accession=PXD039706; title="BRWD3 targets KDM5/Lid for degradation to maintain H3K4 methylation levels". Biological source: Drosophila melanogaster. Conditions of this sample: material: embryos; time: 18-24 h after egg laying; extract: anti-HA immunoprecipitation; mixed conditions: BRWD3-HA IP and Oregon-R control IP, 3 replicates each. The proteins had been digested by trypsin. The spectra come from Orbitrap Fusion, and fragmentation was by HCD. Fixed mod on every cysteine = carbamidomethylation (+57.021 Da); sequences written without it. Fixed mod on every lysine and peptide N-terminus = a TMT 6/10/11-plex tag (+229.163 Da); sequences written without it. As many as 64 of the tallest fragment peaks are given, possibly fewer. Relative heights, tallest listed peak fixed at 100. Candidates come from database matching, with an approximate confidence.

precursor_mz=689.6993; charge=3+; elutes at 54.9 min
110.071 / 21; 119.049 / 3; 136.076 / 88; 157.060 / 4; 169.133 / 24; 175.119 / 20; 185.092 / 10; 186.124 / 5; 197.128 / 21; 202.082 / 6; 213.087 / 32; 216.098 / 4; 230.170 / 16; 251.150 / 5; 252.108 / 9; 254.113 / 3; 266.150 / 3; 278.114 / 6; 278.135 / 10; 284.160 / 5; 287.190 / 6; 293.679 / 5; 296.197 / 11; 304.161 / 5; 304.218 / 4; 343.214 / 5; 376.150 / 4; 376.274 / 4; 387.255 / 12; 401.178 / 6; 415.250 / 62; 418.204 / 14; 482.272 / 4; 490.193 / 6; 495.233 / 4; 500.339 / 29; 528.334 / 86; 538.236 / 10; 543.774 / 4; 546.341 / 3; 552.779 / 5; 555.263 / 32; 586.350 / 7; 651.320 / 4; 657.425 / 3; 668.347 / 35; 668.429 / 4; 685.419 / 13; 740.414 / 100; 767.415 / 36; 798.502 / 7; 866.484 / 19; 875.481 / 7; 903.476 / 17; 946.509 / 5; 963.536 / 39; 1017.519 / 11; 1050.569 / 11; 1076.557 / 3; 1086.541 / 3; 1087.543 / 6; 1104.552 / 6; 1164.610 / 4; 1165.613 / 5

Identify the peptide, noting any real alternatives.
GQLPDYNSPVVLHNER, very high, 99%

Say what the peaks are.
y1 +R (175.119), y2 +E (304.161), y3 +N (418.204), y4 +H (555.263), y4²⁺ (278.135), y5 +L (668.347), y6 +V (767.415), y7 +V (866.484), y8 +P (963.536), y8²⁺ (482.272), y9 +S (1050.569), y10 +N (1164.610), b1 +G (287.190), b2 +Q (415.250), b3 +L (528.334), b5 +PD (740.414), b6 +Y (903.476), b7 +N (1017.519), b8 +S (1104.552), y3-NH3 (401.178), y4-NH3 (538.236), y5-NH3 (651.320), y8-NH3 (946.509), b8-H2O (1086.541), a2 (387.255), a3 (500.339), a6 (875.481), a8 (1076.557), int. PV-CO (169.133), int. SP (185.092), int. PV (197.128), int. NS (202.082), int. PD (213.087), int. LH (251.150), int. HN (252.108), int. SPV-H2O (266.150), int. YN (278.114), int. SPV (284.160), int. PVV (296.197), int. PDY (376.150), int. PDYN (490.193), int. PVVLH (546.341), immonium H (110.071), immonium Y (136.076), cleaved tag (230.170), y10 iso1 (1165.613)

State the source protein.
Guanylate binding protein 128up (128up, P32234), residues 300 to 315.